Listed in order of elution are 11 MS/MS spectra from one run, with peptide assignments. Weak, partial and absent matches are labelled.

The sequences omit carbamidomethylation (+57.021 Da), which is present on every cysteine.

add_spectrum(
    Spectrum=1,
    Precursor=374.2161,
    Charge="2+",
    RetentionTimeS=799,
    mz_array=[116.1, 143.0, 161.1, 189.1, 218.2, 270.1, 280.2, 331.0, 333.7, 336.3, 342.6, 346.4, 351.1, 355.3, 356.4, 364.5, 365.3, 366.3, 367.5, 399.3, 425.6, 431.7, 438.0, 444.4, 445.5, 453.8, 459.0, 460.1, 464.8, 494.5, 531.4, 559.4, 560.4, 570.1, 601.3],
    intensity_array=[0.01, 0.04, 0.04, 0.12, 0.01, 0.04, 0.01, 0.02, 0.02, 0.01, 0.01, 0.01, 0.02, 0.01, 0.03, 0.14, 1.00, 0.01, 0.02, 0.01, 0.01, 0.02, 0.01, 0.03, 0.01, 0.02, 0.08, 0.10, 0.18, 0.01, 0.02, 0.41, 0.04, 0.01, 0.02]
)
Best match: STVELAK (85%)
Calculated mass: 746.4174 Da
Error: +0.3 ppm
Protein's organism: Bacillus subtilis
Matched peaks: 365.3 -> prec-H2O²⁺, 559.4 -> y5, 189.1 -> b2, 460.1 -> y4, 161.1 -> a2, 560.4 -> y5+i, 270.1 -> b3-H2O

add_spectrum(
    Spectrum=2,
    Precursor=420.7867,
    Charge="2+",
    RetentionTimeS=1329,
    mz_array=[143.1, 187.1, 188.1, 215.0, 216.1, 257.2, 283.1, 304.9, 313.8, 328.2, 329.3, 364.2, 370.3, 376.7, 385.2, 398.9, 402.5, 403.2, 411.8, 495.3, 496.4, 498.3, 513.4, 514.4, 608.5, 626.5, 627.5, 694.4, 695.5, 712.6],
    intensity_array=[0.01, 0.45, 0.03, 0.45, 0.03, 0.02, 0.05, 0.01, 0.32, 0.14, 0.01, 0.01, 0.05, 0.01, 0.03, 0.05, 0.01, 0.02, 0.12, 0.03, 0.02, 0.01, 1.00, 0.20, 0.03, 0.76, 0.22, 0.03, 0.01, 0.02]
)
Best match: TLLPRLK (75%)
Matched peaks: 513.4 -> y4, 626.5 -> y5, 215.0 -> b2, 187.1 -> a2, 313.8 -> y5²⁺, 627.5 -> y5+i, 514.4 -> y4+i, 328.2 -> b3, 411.8 -> prec-H2O²⁺, 370.3 -> y6²⁺, 694.4 -> b6, 495.3 -> y4-H2O, 695.5 -> b6+i

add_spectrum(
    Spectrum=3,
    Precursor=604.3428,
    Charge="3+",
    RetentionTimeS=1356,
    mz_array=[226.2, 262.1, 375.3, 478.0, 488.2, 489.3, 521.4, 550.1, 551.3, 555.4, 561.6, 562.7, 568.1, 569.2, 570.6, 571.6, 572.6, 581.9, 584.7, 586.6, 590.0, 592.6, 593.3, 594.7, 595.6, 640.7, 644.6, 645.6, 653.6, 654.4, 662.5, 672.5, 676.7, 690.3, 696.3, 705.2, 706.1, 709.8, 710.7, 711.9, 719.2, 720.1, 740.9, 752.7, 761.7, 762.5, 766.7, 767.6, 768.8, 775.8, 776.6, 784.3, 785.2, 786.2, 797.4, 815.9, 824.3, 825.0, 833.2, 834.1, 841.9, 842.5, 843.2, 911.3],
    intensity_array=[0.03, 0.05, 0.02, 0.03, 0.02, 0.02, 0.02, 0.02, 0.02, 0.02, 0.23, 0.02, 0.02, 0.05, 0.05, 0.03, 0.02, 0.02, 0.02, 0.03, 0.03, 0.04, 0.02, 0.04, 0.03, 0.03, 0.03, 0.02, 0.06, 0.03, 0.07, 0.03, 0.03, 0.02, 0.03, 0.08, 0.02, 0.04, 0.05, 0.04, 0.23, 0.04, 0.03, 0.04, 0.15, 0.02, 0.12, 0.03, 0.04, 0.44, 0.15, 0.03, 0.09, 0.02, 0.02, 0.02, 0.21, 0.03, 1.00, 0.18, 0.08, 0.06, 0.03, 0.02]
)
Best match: ELATVRAGRANPSLLDK (90%)
Calculated mass: 1810.0061 Da
Error: +0.3 ppm
Protein's organism: Bacillus subtilis
Matched peaks: 833.2 -> b16²⁺, 775.8 -> b15²⁺, 561.6 -> y16³⁺ or b11-H2O²⁺, 719.2 -> b14²⁺, 766.7 -> b15-H2O²⁺, 785.2 -> y15²⁺, 662.5 -> b13²⁺, 262.1 -> y2, 672.5 -> y6, 478.0 -> b9²⁺, 375.3 -> y3

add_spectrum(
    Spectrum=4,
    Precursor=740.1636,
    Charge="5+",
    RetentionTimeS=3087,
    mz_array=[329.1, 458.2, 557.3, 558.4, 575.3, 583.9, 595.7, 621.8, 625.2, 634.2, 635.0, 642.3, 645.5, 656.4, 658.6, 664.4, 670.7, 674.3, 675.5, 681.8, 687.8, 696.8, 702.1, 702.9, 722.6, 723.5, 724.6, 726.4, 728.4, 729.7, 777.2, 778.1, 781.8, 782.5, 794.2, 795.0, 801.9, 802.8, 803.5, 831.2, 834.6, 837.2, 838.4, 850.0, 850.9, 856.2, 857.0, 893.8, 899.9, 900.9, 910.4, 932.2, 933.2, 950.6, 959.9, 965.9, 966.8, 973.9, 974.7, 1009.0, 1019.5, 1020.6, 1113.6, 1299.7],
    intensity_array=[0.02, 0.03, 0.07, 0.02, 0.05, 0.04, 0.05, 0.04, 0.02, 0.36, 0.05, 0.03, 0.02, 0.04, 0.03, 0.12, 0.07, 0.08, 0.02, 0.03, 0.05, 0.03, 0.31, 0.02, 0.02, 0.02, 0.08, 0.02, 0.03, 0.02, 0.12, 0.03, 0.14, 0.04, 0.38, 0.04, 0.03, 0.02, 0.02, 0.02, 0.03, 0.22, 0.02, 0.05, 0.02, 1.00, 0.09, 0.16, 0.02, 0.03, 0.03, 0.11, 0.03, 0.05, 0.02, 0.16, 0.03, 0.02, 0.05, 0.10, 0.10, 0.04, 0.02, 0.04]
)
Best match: EGCEVVETDLGEYILQIDDHDPPSHIVAPALHK (90%)
Calculated mass: 3695.7777 Da
Error: +1.0 ppm
Protein's organism: Bacillus subtilis
Matched peaks: 856.2 -> y23³⁺, 794.2 -> y21³⁺, 634.2 -> y12²⁺, 702.1 -> y19³⁺, 837.2 -> y22³⁺, 893.8 -> y24³⁺, 965.9 -> y26³⁺ or b17-H2O²⁺, 664.4 -> y18³⁺, 1009.0 -> y27³⁺, 1019.5 -> b9, 674.3 -> b6, 557.3 -> b5-H2O, 575.3 -> b5, 1020.6 -> b9+i, 656.4 -> b6-H2O, 458.2 -> b4-H2O, 558.4 -> b5-H2O+i, 675.5 -> b6+i, 803.5 -> b7, 329.1 -> b3-H2O

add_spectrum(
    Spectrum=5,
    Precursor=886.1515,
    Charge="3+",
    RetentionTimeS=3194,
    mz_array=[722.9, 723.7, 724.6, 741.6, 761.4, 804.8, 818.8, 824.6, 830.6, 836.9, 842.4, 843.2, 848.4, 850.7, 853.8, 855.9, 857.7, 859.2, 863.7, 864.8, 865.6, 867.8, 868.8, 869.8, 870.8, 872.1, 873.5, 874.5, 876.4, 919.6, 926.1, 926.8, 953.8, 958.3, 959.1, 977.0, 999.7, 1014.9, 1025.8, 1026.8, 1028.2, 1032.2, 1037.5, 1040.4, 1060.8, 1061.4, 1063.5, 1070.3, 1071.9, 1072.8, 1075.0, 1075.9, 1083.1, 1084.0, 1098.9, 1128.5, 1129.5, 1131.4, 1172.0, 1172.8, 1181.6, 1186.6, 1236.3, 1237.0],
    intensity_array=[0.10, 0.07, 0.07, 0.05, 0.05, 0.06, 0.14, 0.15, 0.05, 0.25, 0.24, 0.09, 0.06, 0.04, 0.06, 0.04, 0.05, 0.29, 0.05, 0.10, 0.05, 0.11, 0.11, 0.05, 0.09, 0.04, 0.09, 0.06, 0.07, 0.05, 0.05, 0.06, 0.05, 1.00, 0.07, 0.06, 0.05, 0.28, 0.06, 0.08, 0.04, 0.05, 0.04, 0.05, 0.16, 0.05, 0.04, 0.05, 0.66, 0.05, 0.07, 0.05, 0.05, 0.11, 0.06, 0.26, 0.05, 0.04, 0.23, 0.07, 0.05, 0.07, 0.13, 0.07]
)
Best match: unidentified

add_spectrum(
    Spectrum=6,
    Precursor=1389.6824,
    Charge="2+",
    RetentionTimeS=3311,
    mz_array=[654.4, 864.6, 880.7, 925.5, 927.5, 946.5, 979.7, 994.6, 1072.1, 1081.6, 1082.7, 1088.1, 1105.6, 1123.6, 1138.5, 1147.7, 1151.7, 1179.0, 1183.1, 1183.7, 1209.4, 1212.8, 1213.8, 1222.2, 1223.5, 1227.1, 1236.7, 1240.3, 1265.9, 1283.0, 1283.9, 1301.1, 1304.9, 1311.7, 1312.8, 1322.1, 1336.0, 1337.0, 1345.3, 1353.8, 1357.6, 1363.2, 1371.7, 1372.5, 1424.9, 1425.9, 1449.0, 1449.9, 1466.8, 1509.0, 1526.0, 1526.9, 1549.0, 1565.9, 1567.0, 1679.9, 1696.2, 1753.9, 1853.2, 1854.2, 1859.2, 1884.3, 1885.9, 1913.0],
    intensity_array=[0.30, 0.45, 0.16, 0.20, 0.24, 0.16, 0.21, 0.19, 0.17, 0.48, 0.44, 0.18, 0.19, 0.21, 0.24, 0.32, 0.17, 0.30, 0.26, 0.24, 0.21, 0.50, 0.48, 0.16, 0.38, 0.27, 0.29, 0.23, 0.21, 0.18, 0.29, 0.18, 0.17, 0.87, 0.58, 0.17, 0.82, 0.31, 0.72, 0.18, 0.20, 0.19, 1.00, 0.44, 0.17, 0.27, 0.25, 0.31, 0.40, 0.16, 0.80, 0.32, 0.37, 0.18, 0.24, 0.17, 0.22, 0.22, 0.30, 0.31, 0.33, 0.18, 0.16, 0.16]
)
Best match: not identified

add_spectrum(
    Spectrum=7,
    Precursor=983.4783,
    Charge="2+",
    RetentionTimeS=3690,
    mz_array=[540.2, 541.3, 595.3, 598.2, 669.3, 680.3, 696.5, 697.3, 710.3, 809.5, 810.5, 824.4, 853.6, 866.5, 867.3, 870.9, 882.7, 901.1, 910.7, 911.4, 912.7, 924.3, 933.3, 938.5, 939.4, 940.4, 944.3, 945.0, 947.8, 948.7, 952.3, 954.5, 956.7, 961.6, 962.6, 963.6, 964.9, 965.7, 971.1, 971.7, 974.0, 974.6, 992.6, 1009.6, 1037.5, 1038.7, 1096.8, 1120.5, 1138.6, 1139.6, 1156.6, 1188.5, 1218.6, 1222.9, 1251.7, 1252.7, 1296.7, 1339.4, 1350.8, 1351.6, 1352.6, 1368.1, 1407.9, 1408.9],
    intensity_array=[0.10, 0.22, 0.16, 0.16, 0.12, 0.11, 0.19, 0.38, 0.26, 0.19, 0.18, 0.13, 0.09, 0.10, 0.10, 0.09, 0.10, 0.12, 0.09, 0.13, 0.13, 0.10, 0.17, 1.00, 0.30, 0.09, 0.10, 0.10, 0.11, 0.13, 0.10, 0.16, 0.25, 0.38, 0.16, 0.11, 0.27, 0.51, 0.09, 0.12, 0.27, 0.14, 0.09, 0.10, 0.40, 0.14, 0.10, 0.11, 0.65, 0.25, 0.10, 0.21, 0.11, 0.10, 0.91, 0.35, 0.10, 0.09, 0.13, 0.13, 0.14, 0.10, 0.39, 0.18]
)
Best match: no peptide assigned

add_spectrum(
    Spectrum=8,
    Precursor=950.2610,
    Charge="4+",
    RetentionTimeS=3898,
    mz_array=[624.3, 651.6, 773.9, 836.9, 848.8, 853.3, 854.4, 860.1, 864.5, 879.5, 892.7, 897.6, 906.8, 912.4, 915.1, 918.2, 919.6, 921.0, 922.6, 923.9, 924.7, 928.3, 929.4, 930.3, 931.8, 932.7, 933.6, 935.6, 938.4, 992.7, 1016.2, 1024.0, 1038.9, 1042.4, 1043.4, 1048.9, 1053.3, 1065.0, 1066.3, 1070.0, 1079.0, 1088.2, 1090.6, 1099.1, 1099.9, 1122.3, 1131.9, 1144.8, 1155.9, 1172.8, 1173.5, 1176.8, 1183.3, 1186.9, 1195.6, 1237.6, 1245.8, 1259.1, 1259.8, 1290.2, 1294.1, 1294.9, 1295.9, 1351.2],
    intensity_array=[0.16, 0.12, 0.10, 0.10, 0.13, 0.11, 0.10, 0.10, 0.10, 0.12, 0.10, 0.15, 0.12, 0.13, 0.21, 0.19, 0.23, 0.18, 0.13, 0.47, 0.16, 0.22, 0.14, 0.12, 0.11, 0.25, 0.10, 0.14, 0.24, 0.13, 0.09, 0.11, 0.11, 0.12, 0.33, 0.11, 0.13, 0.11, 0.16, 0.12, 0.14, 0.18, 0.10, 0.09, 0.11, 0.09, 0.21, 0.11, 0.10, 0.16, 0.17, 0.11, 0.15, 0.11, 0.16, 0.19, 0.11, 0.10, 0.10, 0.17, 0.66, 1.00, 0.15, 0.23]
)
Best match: not identified

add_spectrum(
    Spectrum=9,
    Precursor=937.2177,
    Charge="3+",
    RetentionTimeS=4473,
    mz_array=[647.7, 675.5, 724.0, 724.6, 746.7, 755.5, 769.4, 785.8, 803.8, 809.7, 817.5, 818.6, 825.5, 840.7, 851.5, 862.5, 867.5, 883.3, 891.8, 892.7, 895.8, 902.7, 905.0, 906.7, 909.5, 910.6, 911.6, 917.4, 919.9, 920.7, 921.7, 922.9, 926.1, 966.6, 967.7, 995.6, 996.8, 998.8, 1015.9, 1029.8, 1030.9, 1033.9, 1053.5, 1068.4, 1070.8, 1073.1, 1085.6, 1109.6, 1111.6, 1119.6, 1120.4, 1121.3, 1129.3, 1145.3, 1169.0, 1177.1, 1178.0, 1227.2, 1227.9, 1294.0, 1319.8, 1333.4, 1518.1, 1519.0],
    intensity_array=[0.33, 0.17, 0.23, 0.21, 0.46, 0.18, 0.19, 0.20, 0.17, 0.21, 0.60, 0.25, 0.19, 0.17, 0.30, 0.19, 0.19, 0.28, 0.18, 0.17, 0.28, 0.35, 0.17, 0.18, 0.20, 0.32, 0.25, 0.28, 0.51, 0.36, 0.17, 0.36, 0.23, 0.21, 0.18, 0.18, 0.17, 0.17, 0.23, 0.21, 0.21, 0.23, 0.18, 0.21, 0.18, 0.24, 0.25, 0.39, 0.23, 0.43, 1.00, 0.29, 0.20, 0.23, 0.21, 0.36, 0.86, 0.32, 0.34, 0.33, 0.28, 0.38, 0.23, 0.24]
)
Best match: no reliable match

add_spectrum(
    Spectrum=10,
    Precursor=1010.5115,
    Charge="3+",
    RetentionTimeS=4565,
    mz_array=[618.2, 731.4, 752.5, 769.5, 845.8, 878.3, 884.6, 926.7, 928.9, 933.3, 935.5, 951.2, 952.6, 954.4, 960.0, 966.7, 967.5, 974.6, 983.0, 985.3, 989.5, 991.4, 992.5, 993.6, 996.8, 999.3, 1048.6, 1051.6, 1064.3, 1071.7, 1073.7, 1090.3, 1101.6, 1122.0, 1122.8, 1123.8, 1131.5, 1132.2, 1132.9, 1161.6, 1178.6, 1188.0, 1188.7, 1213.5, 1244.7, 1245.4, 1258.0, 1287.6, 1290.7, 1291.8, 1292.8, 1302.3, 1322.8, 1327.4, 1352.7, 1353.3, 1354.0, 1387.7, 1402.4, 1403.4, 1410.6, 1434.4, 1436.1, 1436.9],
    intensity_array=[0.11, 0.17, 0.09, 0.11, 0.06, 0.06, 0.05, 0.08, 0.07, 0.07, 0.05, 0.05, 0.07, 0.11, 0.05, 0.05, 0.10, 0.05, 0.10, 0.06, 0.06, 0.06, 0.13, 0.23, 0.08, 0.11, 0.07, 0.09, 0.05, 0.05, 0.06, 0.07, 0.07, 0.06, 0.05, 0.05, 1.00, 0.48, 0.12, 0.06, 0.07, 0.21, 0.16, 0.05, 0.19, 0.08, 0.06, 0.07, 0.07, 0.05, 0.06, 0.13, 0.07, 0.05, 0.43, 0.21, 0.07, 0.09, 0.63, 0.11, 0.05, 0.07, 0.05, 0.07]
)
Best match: no reliable match

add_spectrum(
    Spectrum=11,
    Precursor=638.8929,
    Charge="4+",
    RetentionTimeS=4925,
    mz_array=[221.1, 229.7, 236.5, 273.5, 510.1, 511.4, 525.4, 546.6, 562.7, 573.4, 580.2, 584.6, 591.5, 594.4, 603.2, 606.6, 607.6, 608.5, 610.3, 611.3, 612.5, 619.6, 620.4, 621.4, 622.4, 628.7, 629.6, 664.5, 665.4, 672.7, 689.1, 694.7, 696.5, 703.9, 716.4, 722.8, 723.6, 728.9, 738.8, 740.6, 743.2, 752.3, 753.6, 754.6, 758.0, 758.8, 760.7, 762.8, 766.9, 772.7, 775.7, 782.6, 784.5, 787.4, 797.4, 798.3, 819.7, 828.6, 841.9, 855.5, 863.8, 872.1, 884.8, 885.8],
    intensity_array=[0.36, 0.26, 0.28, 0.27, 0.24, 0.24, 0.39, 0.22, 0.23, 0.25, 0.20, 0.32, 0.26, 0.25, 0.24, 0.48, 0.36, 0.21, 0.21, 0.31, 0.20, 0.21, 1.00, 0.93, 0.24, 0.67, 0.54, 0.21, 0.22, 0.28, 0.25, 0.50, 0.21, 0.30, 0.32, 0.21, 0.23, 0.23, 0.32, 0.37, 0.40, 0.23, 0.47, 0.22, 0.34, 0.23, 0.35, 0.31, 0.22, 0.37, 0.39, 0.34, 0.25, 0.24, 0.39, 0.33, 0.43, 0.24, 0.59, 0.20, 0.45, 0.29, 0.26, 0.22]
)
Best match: not identified

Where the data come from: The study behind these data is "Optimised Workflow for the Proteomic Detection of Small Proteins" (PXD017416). The specimen is from Bacillus subtilis subsp. subtilis str. 168. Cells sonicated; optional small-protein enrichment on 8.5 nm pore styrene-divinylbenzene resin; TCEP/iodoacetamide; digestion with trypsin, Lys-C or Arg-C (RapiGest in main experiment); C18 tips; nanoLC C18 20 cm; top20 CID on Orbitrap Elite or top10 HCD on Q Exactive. The digestion used trypsin. The data were collected using CID fragmentation. Expect fragment mass errors of up to 0.5 m/z.